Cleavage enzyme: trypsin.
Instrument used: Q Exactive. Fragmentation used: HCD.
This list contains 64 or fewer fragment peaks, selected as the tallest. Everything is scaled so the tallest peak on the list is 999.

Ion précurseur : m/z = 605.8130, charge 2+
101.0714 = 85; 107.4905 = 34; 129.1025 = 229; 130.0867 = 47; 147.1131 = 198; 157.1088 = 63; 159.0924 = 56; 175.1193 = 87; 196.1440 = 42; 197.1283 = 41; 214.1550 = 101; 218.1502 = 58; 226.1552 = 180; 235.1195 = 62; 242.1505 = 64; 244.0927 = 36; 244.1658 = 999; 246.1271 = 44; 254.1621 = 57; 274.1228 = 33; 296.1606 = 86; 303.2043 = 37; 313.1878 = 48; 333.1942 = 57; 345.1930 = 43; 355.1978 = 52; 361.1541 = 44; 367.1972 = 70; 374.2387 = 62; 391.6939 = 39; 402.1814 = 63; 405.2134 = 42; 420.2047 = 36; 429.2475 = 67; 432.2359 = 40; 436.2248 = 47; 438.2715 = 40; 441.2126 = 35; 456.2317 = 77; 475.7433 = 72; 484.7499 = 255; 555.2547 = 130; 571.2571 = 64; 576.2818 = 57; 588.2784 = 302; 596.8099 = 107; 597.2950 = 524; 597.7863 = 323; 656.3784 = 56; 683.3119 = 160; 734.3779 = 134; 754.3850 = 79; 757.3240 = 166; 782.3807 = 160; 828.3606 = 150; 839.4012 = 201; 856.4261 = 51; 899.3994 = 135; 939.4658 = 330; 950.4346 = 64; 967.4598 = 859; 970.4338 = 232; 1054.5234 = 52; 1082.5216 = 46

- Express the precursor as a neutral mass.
  That works out to 1209.611 Da: (m/z − 1.00728) × 2.

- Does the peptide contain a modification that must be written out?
  No, none.

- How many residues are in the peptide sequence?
  12 residues.

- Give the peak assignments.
  244.17 -> y2, 967.46 -> b10, 597.30 -> p-NH3(2+), 939.47 -> a10, 129.10 -> y1-H2O, 839.40 -> b9, 147.11 -> y1, 226.16 -> y2-H2O, 683.31 -> b7, 782.38 -> b8, 555.25 -> b5, 596.81 -> p-H2O(2+), 101.07 -> immonium Q, 754.39 -> a8, 429.25 -> y4, 950.43 -> b10-NH3, 254.16 -> b2, 656.38 -> y7, 355.20 -> y3-NH3, 1054.52 -> y11, 130.09 -> y1-NH3, 391.69 -> b8(2+), 420.20 -> b9(2+), 244.09 -> DGA internal

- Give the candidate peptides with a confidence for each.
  {"RPGEDGAVGQPK": "99%"}